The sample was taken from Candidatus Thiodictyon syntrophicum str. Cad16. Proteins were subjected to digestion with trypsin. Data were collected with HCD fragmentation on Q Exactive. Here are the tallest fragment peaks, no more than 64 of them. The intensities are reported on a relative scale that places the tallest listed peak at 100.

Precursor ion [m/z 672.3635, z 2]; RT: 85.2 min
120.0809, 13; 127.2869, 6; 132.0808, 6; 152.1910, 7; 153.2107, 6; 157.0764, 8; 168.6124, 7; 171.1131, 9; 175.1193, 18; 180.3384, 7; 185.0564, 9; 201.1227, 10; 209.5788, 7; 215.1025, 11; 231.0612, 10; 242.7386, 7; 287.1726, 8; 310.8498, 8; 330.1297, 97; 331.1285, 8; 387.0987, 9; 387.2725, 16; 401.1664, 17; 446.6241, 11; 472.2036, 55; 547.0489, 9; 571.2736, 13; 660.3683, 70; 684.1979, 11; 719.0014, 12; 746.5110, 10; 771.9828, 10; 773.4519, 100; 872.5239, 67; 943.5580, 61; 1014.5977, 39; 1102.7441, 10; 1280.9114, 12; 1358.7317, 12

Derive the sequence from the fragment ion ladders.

Precursor (2+) at m/z 672.3635: neutral mass 1342.712 Da.

Reading from the C-terminal end, the y series starts at water plus a proton (19.018):
y1 175.1193: +156.1015 = R
y3 387.2725: +212.1532 = a gap that may be L/I + V (this step gives no order)
y 660.3683: +273.0958 = a gap that may be S + W (this step gives no order)
y 773.4519: +113.0836 = L/I
y 872.5239: +99.0720 = V
y 943.5580: +71.0341 = A
y 1014.5977: +71.0397 = A
Subtract the last y ion from the whole peptide (MH+): 329.12 = a stretch of undetermined residues

b series, read from the N-terminus, starting from a proton (1.007):
b2 231.0612: +230.0539 = possibly D + D
b3 330.1297: +99.0685 = V
b4 401.1664: +71.0367 = A
b5 472.2036: +71.0372 = A
b6 571.2736: +99.0700 = V

Sequence with mass gaps: <gap 230.0539>VAAVL<gap 273.0958><gap 212.1532>R. I and L are not distinguished.

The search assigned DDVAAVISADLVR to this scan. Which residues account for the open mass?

230.0539: DD, 230.054 by calculation
273.0958: SAD, 273.096 by calculation
212.1532: LV, 212.152 by calculation
Its calculated mass is 1342.709 Da, and the precursor gives 1342.712.

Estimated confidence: almost certain
Marked peaks: 773.4519 y7, 330.1297 b3, 660.3683 y6, 872.5239 y8, 943.5580 y9, 472.2036 b5, 1014.5977 y10, 175.1193 y1, 401.1664 b4, 387.2725 y3, 571.2736 b6, 215.1025 int. DV, 201.1227 int. IS, 231.0612 b2, 171.1131 int. VA